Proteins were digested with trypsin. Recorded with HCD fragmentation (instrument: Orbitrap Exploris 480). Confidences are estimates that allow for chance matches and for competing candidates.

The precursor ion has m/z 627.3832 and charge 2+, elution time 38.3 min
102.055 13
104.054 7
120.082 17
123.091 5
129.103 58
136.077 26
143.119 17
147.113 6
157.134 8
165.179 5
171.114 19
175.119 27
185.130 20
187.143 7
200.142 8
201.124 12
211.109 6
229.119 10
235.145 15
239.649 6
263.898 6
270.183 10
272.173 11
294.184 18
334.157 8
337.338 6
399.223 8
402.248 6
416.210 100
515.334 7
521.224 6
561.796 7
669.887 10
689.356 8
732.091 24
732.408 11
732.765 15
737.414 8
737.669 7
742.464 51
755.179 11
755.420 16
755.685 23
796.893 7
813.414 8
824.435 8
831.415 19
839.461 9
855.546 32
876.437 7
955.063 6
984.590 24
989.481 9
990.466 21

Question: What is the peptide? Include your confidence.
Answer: {"GLVEINLINIR": "99%"}

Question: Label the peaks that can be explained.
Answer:
m/z 102.055: immonium E
m/z 143.119: a(2)
m/z 171.114: b(2)
m/z 175.119: y(1)
m/z 270.183: b(3)
m/z 399.223: b(4)
m/z 402.248: y(3)
m/z 515.334: y(4)
m/z 742.464: y(6)
m/z 855.546: y(7)
m/z 984.590: y(8)

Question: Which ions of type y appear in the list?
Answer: y1, y3, y4, y6, y7 and y8.

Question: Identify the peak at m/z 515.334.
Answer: m/z 515.334: y(4), the last 4 residues (INIR), charge 1+.